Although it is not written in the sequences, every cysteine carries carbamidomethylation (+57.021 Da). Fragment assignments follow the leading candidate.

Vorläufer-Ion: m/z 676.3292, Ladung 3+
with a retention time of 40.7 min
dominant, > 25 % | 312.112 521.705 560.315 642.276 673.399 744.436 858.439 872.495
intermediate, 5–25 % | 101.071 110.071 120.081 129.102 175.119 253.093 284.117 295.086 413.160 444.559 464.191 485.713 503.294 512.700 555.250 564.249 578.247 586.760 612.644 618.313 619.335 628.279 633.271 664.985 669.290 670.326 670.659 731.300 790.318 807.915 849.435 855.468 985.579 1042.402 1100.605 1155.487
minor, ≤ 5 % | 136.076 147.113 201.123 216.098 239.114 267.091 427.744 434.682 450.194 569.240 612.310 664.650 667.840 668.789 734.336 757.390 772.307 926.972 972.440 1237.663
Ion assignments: y1 +R 175.119, y4 +TQV 503.294, y5 +G 560.315, y6 +L 673.399, y7 +A 744.436, y8 +Q 872.495, y9 +I 985.579, y10 +D 1100.605, y11 +H 1237.663, y11²⁺ 619.335, y13²⁺ +FE 757.390, y14²⁺ +T 807.915, y15²⁺ +T 858.439, y16²⁺ +H 926.972, y16³⁺ 618.313, b2 +[Carbamyl]-MH 312.112, b3 +T 413.160, b6 +TFE 790.318, b7²⁺ +H 464.191, b8 +D 1042.402, b8²⁺ 521.705, b9 +I 1155.487, b9²⁺ 578.247, b10²⁺ +Q 642.276, b12²⁺ +AL 734.336, y8-NH3 855.468, y8-H2O²⁺ 427.744, y15-H2O²⁺ 849.435, b6-H2O 772.307, b8-H2O²⁺ 512.700, b9-H2O²⁺ 569.240, b10-H2O²⁺ 633.271, b11-H2O²⁺ 668.789, a2 284.117, p-H2O³⁺ 670.326, p-NH3³⁺ 670.659, HT internal 239.114, HD internal 253.093, imm Q 101.071, imm H 110.071, imm F 120.081, b11-H2O²⁺+i 669.290
Best hit: [Carbamyl]-MHTTFEHDIQALGTQVR
Match probability: 0.99
Mods: carbamylation on the N-terminus | Error: -1.6 ppm | Intensity explained: 86% | Protein's organism: Homo sapiens | Neutral mass: 2025.966 Da | Stretches of unproven order: F5-E6, T14-V16

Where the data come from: The material is from Homo sapiens. The sample: clinical group: histologically normal; time: fetal; material: brain; extract: SDS-PAGE gel protein fractionation; method: gel fractionation, LTQ Orbitrap Velos; fraction: 04. Peptides were produced with trypsin as the protease. MS2 fragmentation method: HCD.